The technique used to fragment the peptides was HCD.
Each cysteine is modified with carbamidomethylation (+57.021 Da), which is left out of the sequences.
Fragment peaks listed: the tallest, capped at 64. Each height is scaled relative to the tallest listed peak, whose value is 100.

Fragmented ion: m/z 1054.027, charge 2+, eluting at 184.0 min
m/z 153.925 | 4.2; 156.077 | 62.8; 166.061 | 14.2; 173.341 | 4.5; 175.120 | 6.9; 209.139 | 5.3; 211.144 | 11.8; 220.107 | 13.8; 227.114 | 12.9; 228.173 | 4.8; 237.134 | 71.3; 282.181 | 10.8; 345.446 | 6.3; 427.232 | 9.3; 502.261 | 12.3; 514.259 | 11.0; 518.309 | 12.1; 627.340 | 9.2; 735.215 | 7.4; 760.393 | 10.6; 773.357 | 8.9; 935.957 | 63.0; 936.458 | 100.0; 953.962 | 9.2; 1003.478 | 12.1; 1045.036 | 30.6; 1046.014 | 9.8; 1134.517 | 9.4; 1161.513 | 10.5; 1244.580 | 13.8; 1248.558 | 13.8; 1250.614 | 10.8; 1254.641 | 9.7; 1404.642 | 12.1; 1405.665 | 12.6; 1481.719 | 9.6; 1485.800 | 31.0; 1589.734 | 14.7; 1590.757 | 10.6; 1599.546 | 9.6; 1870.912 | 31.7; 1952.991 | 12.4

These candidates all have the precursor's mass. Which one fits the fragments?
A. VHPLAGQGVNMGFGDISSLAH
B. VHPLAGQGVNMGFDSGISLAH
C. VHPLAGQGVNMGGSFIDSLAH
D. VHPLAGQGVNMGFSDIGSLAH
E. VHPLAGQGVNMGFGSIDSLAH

A

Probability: 99%
Assigned peaks: y1 = 156.077; a2 = 209.139; int(PL) = 211.144; y2 = 227.114; b2 = 237.134; int(PLA) = 282.181; y4 = 427.232; y5 = 514.259; b5 = 518.309; y6 = 627.340; y19²⁺ = 935.957; y19²⁺ isotope = 936.458; y10 = 1003.478; parent-H2O²⁺ = 1045.036; y11 = 1134.517; y12 = 1248.558; y14 = 1404.642; y16 = 1589.734; y19 = 1870.912